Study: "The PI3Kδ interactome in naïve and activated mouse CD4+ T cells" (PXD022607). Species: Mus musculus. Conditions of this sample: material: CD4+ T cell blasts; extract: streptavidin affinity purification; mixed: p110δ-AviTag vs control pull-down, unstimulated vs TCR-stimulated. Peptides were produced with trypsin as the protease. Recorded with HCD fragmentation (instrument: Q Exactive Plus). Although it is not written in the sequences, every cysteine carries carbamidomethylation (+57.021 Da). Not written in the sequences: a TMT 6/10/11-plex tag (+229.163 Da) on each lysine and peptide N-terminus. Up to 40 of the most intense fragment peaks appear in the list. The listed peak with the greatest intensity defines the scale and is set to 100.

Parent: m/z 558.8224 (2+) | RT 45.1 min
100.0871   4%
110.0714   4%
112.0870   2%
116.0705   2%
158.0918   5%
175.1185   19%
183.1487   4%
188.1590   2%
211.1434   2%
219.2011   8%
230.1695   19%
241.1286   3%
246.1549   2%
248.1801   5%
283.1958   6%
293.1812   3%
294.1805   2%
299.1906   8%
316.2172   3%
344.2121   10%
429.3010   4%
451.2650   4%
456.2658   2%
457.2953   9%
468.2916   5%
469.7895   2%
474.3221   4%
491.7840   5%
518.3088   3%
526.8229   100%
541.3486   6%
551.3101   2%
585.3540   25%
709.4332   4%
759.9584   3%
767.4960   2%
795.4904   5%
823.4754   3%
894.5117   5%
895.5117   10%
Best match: NLQPLM[+15.9949]R, confident, 98%
Modifications: oxidation on M6
Formula: C45[13C]4H86N13[15N]O13S
Error: -1.9 ppm
Explained intensity: 67%
Bonds covered: 5 of 6
Protein: E3 ubiquitin-protein ligase RBBP6 (Rbbp6, P97868)
Location: 354-360
Protein's organism: Mus musculus
Neutral mass: 1115.630 Da
Residues whose order the peaks leave open: P4-L5
Explained peaks: 112.0870: immonium R-NH3; 158.0918: y1-NH3+; 175.1185: y1+; 230.1695: cleaved tag; 316.2172: a1+; 344.2121: b1+; 429.3010: a2+; 457.2953: b2+; 468.2916: y4-CH4SO+; 526.8229: prec-CH4SO++; 585.3540: b3+; 709.4332: y6-CH4SO+; 767.4960: a5+; 795.4904: b5+